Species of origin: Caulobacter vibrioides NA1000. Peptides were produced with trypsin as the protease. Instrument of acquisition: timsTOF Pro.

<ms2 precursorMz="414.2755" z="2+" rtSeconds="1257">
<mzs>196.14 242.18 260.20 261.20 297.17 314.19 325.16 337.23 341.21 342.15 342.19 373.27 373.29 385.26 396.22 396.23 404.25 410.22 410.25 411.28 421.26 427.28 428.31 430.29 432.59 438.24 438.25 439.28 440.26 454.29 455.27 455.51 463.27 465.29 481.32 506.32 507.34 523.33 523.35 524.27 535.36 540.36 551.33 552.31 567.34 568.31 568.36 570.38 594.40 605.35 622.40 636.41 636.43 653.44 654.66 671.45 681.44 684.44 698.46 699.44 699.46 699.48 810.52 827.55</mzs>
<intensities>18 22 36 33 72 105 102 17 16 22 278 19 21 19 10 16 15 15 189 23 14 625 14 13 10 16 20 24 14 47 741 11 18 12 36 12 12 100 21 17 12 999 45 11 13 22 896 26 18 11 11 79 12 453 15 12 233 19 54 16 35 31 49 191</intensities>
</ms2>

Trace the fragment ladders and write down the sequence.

Precursor: m/z 414.2755; charge: 2+; neutral mass: 826.536 Da.

Beginning at water plus a proton (19.018), read the y ions from the C-terminus:
y2 260.20: +241.18 = possibly K + L/I
y3 373.29: +113.09 = L/I
y 671.45: +298.16 = a stretch of undetermined residues
Last y ion to whole peptide (MH+): 156.09 = R

b series, N-terminal end first, starting from the mass of a proton (1.007):
b 342.19: +341.18 = a stretch of undetermined residues
b 455.27: +113.08 = L/I
b 568.36: +113.09 = L/I
b 681.44: +113.08 = L/I
Delta mass, final b ion to full peptide (MH+ minus water): 128.09 = K

The complement of y 671.45 lies 185.09 from b 342.19: possibly A + N, or G + Q

The steps fix R<185.09>LLLK, where a mass stands for residues that they leave open. Any L could be I.

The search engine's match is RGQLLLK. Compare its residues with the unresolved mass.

The gap of 185.09 is GQ, calculated 185.080.
Whole peptide: calculated 826.539 Da, measured 826.536.

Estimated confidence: very strong
Assigned peaks: 260.20: y2 | 314.19: a3 | 325.16: b3-NH3 | 342.19: b3 | 373.29: y3 | 427.28: a4 | 438.25: b4-NH3 | 455.27: b4 | 540.36: a5 | 551.33: b5-NH3 | 568.36: b5 | 653.44: a6 | 671.45: y6 | 681.44: b6 | 827.55: precursor